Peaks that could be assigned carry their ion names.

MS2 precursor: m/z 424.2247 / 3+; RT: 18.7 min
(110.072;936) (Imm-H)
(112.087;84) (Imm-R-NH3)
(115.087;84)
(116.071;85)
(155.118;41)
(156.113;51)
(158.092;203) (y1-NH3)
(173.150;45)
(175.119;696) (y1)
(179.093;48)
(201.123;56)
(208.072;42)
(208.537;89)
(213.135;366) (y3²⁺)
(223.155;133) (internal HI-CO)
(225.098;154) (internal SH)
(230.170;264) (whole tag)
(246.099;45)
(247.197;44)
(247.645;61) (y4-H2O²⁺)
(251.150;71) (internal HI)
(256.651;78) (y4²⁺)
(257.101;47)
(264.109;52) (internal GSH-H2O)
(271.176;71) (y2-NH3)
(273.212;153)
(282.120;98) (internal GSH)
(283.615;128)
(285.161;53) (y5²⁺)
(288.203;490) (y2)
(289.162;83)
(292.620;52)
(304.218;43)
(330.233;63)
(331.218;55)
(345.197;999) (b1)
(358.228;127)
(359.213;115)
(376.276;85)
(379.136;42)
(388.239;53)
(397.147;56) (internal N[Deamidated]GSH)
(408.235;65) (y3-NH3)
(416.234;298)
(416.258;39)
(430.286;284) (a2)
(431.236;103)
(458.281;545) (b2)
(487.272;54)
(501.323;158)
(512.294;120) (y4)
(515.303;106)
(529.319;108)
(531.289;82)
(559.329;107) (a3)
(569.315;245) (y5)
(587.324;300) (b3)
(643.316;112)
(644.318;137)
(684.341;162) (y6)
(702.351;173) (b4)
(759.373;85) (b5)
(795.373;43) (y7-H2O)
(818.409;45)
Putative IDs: {"[TMT6plex]-DLEN[Deamidated]GSHIR": 0.99}
Modifications: a TMT 6/10/11-plex tag on the N-terminus and deamidation on N4; Calculated monoisotopic mass: 1269.6516 Da; Source protein: DNA replication licensing factor MCM3 (MCM3, P25205); Protein positions: 328-336; Precursor neutral mass: 1269.652 Da

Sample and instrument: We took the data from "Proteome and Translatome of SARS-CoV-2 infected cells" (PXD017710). The material is from Homo sapiens. Experimental condition: run type: fraction series; material: cells; fraction: 1. The digest was prepared with trypsin. Instrument: Q Exactive HF; fragmentation: HCD.